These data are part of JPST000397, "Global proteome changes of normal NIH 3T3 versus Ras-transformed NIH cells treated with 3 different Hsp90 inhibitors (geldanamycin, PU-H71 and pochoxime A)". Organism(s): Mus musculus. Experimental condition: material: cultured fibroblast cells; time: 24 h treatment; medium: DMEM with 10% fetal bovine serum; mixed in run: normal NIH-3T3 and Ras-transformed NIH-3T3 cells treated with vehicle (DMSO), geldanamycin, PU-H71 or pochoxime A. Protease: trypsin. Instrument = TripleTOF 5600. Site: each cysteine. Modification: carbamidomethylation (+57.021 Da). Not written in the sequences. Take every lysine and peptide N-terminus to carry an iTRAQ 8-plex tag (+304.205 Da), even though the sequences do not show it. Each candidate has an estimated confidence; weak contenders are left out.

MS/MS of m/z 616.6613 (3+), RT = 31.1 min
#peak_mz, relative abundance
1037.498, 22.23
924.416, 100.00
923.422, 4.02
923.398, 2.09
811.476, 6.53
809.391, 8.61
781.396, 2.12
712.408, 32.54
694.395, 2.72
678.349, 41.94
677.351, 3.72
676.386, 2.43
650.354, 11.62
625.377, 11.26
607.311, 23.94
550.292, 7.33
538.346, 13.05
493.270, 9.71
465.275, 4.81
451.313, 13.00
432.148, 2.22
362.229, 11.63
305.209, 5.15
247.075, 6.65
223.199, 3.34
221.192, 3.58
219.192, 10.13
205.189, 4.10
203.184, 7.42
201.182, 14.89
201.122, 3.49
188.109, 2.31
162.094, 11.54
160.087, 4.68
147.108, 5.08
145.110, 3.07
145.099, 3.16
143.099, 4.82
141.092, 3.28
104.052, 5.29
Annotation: 924.42 = b7, 678.35 = b5, 712.41 = y4, 607.31 = b4, 1037.50 = b8, 538.35 = y2, 451.31 = y1, 362.23 = b1, 650.35 = a5, 625.38 = y3, 493.27 = b2, 809.39 = b6, 550.29 = b3, 247.08 = int MD, 811.48 = y5, 104.05 = immonium M, 305.21 = cleaved tag, 465.28 = a2, 694.40 = y4-18, 781.40 = a6
Best candidate: GMGGAMDLVSSSK, probability 99%
Chemical formula: C63[13C]14H134N20[15N]2O25S2; Explained intensity: 77%; Backbone bonds with an ion: 12 of 12; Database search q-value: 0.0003; From protein: Succinyl-CoA:3-ketoacid coenzyme A transferase 1, mitochondrial (Oxct1, Q9D0K2); Position in protein: 422-434; Species: Mus musculus; Order not shown by the fragments: none